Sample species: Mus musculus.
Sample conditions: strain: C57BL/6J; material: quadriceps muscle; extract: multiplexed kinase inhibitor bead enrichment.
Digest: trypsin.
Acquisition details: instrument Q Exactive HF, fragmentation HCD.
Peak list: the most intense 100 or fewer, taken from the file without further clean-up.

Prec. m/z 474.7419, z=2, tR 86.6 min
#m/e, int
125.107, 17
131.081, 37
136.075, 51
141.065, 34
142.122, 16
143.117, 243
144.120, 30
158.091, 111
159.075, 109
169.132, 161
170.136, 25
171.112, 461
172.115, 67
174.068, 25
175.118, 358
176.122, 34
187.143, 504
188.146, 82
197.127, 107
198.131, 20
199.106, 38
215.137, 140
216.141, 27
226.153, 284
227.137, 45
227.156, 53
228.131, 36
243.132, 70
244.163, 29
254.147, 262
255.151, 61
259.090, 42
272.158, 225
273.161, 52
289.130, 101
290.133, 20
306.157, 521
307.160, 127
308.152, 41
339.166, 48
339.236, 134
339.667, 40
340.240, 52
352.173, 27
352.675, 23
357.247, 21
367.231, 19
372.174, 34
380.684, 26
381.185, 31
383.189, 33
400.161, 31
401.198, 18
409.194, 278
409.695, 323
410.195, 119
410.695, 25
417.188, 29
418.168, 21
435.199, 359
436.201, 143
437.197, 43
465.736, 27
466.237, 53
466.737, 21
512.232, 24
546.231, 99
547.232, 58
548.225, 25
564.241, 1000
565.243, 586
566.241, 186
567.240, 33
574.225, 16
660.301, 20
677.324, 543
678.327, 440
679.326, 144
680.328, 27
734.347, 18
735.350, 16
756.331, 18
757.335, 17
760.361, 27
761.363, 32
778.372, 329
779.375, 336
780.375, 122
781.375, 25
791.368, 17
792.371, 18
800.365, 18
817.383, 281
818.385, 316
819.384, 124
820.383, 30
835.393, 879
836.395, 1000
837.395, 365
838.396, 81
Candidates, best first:
1) LGTLEEMR	very high, 99%
Formula: C39H69N11O14S; Mass error: -5.7 ppm; Intensity explained: 69%; Specificity: one end was not made by the enzyme; Residues whose order the peaks leave open: none
Peak annotations:
mz,ion
131.081,internal GT-CO
141.065,internal GT-H2O
143.117,a2
144.120,a2 M+1
158.091,y1-NH3
159.075,internal GT
171.112,b2
172.115,b2 M+1
175.118,y1
176.122,y1 M+1
187.143,internal TL-CO
188.146,internal TL-CO M+1
197.127,internal TL-H2O
198.131,internal TL-H2O M+1
215.137,internal TL
216.141,internal TL M+1
243.132,internal LE
244.163,a3
254.147,b3-H2O
255.151,b3-H2O M+1
259.090,internal EE
272.158,b3
273.161,b3 M+1
289.130,y2-NH3
290.133,y2-NH3 M+1
306.157,y2
307.160,y2 M+1
339.166,y5++
339.667,y5++ M+1
367.231,b4-H2O
372.174,internal LEE
380.684,y6-H2O++
401.198,internal GTLE
409.194,y7-H2O++
417.188,y3-H2O
418.168,y3-NH3
435.199,y3
436.201,y3 M+1
465.736,parent-H2O++
546.231,y4-H2O
547.232,y4-H2O M+1
564.241,y4
565.243,y4 M+1
566.241,y4 M+2
567.240,y4 M+3
660.301,y5-NH3
677.324,y5
678.327,y5 M+1
679.326,y5 M+2
680.328,y5 M+3
760.361,y6-H2O
778.372,y6
817.383,y7-H2O
835.393,y7